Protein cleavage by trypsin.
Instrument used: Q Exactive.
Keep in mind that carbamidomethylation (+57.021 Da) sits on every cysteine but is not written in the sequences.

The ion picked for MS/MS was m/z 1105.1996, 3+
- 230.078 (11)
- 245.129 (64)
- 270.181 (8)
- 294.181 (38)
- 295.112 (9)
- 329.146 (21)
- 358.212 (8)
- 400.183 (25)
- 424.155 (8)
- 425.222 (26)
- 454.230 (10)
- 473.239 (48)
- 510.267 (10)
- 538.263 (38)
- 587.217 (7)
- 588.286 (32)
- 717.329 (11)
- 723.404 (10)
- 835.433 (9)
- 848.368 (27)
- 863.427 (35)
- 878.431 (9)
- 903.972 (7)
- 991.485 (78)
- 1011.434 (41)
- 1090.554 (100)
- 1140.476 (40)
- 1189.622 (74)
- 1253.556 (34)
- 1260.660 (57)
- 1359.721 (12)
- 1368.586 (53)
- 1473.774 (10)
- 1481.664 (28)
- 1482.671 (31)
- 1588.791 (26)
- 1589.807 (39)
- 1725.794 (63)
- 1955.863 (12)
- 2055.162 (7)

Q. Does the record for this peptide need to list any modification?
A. No, none.

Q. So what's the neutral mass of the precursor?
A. 3312.577 Da; that is (m/z − 1.00728) times 3.

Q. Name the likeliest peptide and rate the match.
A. ASLEHPEVQVVAVNDPFIDLEYMEYMFK (99%)

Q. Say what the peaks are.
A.
ion	m/z
int ND	230.078
int PF	245.129
int VVA	270.181
y2	294.181
int YM	295.112
int VND	329.146
int PFI	358.212
int AVND	400.183
int EYM	424.155
y3	425.222
int PEVQ	454.230
int DPFI	473.239
a5	510.267
b5	538.263
int YMEY	587.217
y4	588.286
y5	717.329
a8	835.433
y6	848.368
b8	863.427
b9	991.485
y7	1011.434
b10	1090.554
y8	1140.476
b11	1189.622
y9	1253.556
b12	1260.660
b13	1359.721
y10	1368.586
b14	1473.774
y11	1481.664
y11 iso1	1482.671
b15	1588.791
b15 iso1	1589.807
y13	1725.794

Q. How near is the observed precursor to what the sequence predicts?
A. Using the theoretical m/z of 1105.1980, one obtains an error of +1.4 ppm.

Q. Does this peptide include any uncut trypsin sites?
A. None present.

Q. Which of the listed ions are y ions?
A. y2, y3, y4, y5, y6, y7, y8, y9, y10, y11 and y13.